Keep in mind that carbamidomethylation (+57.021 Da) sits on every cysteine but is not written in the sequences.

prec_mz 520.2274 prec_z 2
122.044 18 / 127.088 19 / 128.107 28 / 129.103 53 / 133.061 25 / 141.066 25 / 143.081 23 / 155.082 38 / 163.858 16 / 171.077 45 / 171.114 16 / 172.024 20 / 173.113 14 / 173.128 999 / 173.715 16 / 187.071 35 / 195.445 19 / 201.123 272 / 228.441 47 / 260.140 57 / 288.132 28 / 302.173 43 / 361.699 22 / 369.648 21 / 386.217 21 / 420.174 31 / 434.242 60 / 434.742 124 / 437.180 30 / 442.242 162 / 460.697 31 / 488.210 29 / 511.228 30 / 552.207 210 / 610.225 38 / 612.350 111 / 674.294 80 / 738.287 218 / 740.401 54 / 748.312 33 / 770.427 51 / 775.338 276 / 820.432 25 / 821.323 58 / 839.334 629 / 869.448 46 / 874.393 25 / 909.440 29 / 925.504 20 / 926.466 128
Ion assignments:
173.128  a2
201.123  b2
260.140  internal TW-CO
288.132  internal TW
302.173  b3
369.648  y5++
420.174  y6++
437.180  y3
460.697  y7-H2O++
488.210  y4-CH4SO
511.228  p-H2O++
552.207  y4
738.287  y5
775.338  y6-CH4SO
821.323  y6-H2O
839.334  y6
874.393  b7
Top hit: TVTWDRDM[Oxidation] 98%
Cleavages seen: 5 of 7
Taxon: Rattus norvegicus
Observed mass: 1038.440 Da
Residues whose order the peaks leave open: T1-V2, R6-D7

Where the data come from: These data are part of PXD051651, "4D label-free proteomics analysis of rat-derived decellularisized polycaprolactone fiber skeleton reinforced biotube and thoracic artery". Origin (species): Rattus norvegicus. The sample: material: decellularized polycaprolactone fiber reinforced biotube. The digesting enzyme was trypsin. Recorded with HCD fragmentation (instrument: Orbitrap Fusion).